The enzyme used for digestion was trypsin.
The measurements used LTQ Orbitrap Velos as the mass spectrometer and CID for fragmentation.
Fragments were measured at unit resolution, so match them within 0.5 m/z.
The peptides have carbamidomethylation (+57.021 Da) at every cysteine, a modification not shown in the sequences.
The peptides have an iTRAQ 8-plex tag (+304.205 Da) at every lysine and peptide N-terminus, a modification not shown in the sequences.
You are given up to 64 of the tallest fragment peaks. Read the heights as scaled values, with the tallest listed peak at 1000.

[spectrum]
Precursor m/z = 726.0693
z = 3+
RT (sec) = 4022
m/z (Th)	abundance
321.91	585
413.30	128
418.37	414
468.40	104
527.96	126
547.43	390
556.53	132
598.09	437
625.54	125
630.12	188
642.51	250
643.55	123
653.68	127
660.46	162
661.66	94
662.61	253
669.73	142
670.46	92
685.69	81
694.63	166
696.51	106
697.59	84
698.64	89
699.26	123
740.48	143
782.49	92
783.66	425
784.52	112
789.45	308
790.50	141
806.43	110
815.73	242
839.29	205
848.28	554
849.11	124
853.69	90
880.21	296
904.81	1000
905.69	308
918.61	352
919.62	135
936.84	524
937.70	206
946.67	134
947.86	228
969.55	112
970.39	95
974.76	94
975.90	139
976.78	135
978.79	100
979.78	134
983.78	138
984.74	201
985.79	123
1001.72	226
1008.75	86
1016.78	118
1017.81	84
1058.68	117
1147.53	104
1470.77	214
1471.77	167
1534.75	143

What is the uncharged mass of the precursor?
Evaluating 3 × (m/z − 1.00728) gives 2175.186 Da.

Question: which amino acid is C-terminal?
The residue is arginine (R).

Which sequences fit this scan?
IELEEM[+15.9949]GPSLDLVVRR - secure

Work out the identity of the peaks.
642.51 = y5 | 321.91 = y5²⁺ | 527.96 = y9²⁺ | 556.53 = y10²⁺ | 630.12 = y11²⁺ | 694.63 = y12²⁺ | 880.21 = y15²⁺ | 418.37 = b1 | 547.43 = b2 | 660.46 = b3 | 789.45 = b4 | 918.61 = b5 | 1534.75 = b11 | 1001.72 = b15²⁺ | 413.30 = y3-NH3 | 740.48 = y6-NH3 | 815.73 = y14²⁺ or b12-H2O²⁺ | 643.55 = y5 13C | 790.50 = b4 13C | 919.62 = b5 13C

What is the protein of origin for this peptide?
Ribosome production factor 2 homolog (Rpf2, A0A8I5ZMX0, Rattus norvegicus), residues 223 to 238 (not unique: other genes encoding it, 1).

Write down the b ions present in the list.
b1, b2, b3, b4, b5, b11 and b15.